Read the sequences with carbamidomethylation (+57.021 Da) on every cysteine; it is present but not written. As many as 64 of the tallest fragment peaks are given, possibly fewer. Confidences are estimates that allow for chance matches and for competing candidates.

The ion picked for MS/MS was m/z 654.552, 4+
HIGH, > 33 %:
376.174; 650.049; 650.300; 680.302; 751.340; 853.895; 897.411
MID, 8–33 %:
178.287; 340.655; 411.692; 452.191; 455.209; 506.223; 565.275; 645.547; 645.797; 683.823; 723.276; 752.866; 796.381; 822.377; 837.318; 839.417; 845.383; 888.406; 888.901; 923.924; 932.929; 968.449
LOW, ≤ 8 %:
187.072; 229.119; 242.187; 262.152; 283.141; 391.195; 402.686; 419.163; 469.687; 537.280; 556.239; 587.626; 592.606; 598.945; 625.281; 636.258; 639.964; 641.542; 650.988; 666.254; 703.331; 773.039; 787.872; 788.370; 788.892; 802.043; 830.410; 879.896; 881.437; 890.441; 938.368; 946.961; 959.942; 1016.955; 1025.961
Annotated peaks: 262.152 = y2 +SR | 391.195 = y3 +E | 506.223 = y4 +D | 666.254 = y5 +C | 723.276 = y6 +G | 837.318 = y7 +N | 419.163 = y7++ | 938.368 = y8 +T | 469.687 = y8++ | 625.281 = y11++ +PLT | 703.331 = y12++ +R | 752.866 = y13++ +V | 796.381 = y14++ +S | 853.895 = y15++ +D | 897.411 = y16++ +S | 932.929 = y17++ +A | 968.449 = y18++ +A | 1025.961 = y19++ +D | 452.191 = b5 | 565.275 = b6 +L | 283.141 = b6++ | 680.302 = b7 +D | 340.655 = b7++ | 751.340 = b8 +A | 376.174 = b8++ | 822.377 = b9 +A | 411.692 = b9++ | 455.209 = b10++ +S | 556.239 = b12++ +DS | 683.823 = b14++ +VR | 788.892 = b16++ +PL | 839.417 = b17++ +T | 946.961 = b19++ +TN | 787.872 = y14-NH3++ | 845.383 = y15-NH3++ | 888.406 = y16-H2O++ | 888.901 = y16-NH3++ | 923.924 = y17-H2O++ | 959.942 = y18-NH3++ | 1016.955 = y19-H2O++ | 402.686 = b9-H2O++ | 830.410 = b17-H2O++ | 537.280 = a6 | 650.049 = prec-H2O++++ | 650.300 = prec-NH3++++ | 187.072 = int DA | 229.119 = int LD | 788.370 = y14-NH3++ iso1
Top candidate: HGDAALDAASDSVRPLTTNGCDESR
Probability: 99%
Modified residues: only the fixed ones
Theoretical neutral mass: 2614.1678 Da
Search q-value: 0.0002
Source protein: Phosphohistidine phosphatase SixA (sixA, P76502)
Position in protein: 8-32
Neutral mass: 2614.179 Da

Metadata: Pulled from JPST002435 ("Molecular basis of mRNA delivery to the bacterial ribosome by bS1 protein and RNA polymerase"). Sample species: Escherichia coli. Sample conditions: fraction: peptide SEC fraction 8. Proteins were subjected to digestion with trypsin. The mass spectrometer used was Orbitrap Fusion Lumos, with HCD as the fragmentation method.